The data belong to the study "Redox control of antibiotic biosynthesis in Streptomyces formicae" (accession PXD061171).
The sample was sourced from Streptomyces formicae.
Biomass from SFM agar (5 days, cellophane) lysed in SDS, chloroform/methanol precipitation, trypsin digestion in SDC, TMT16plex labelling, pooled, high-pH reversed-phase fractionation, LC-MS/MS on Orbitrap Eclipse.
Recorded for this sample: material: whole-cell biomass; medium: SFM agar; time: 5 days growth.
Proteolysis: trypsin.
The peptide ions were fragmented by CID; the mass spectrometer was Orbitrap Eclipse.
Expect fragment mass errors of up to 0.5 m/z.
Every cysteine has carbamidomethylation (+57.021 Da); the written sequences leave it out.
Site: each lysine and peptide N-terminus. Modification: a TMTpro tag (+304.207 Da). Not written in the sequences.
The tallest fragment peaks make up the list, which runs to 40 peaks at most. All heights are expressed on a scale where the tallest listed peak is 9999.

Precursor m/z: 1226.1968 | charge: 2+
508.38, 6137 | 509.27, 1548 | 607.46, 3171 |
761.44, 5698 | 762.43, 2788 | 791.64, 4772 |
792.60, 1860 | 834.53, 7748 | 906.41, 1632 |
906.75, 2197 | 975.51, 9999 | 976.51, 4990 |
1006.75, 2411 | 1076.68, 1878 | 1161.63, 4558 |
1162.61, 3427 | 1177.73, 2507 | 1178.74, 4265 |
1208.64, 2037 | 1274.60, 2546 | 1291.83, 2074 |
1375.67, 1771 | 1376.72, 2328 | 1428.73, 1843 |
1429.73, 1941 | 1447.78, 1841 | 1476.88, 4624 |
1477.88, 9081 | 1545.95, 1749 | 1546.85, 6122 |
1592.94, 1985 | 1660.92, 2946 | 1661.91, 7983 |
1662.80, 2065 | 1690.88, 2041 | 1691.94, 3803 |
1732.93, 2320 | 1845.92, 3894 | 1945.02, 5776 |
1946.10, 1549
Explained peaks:
508.38,y2 +GK
607.46,y3 +V
791.64,y5 +AL
906.75,y6 +D
1076.68,y8 +AV
1177.73,y9 +T
1476.88,y12 +GEL
1690.88,y14 +VD
761.44,b4
975.51,b6 +VD
1161.63,b8 +GE
1274.60,b9 +L
1375.67,b10 +T
1545.95,b12 +AV
1660.92,b13 +D
1428.73,b11-H2O
1429.73,b11-NH3
509.27,y2 iso1
762.43,b4 iso1
792.60,y5 iso1
976.51,b6 iso1
1162.61,b8 iso1
Top hit: VELDVDGELTAVDALVGK
Certainty: 0.99
Mods: only the fixed ones
Precursor mass error: +1.0 ppm
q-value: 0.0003
Protein's organism: Streptomyces formicae
Order not fixed by the main ion series: V1-D4, V5-D6, G7-E8, A11-V12, A14-L15, G17-K18